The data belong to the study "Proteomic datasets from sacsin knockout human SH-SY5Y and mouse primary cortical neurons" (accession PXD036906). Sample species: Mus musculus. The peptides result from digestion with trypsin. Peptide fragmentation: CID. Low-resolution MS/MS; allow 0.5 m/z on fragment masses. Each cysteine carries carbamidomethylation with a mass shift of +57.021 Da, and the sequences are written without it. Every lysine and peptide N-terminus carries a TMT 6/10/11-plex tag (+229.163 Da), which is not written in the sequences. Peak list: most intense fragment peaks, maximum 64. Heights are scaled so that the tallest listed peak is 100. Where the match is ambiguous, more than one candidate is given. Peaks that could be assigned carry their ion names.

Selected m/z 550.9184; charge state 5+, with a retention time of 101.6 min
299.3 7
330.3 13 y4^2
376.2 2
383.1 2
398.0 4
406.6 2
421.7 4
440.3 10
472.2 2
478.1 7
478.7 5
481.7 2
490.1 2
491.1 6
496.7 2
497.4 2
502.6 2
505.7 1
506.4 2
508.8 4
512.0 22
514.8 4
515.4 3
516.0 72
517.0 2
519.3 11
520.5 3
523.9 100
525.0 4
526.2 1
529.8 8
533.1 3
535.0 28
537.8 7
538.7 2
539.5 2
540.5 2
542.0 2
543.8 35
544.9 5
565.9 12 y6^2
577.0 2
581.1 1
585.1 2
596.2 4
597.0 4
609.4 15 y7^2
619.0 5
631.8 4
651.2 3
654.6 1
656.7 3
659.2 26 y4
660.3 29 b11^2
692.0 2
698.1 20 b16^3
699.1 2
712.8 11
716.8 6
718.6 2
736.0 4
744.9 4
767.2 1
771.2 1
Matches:
1. HDDPALTLVAGLTSNKPADK (near certain, 99%)
Elemental formula: C113[13C]12H207N28[15N]3O37; Calculated monoisotopic mass: 2749.5583 Da; Precursor error: -1.0 ppm; Intensity explained: 21%; Protein: Pyridoxal-dependent decarboxylase domain-containing protein 1 (Pdxdc1, Q99K01); Location: 316-335; Organism: Mus musculus; Order not shown by the fragments: H1-G11, L12-T13, N15-K16, P17-K20